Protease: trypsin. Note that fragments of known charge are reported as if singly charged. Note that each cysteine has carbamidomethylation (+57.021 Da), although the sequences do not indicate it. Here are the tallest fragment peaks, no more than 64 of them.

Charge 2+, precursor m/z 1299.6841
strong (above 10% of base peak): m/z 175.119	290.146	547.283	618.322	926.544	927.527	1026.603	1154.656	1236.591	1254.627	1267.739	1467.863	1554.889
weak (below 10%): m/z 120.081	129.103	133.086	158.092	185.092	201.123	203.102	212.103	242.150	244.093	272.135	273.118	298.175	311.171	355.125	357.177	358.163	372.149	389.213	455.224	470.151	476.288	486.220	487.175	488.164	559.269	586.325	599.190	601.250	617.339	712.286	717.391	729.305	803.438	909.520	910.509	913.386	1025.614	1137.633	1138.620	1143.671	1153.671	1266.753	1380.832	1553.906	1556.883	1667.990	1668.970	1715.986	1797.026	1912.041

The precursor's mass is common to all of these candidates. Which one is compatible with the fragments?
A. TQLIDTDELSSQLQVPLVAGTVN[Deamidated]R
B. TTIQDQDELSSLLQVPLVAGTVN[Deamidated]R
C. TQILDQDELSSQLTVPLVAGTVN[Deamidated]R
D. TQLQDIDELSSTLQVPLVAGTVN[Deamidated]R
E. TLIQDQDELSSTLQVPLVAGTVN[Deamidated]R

Candidate B.

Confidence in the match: very strong
Annotation: y1-NH3 158.092 | y1 175.119 | b2-H2O 185.092 | LS internal 201.123 | b2 203.102 | IQ internal 242.150 | QD internal 244.093 | y2-H2O 272.135 | y2-NH3 273.118 | y2 290.146 | b3-H2O 298.175 | IQD internal 357.177 | DEL internal 358.163 | y3 389.213 | QDEL internal 486.220 | QDQD internal 487.175 | DQDE internal 488.164 | y5 547.283 | b5 559.269 | y6 618.322 | y7 717.391 | y9-H2O 909.520 | y9-NH3 910.509 | b8-H2O 913.386 | y9 927.527 | y10 1026.603 | y11-NH3 1137.633 | y11 1154.656 | y12 1267.739 | y13 1380.832 | y14 1467.863 | y15 1554.889 | y16 1667.990 | y17 1797.026 | y18 1912.041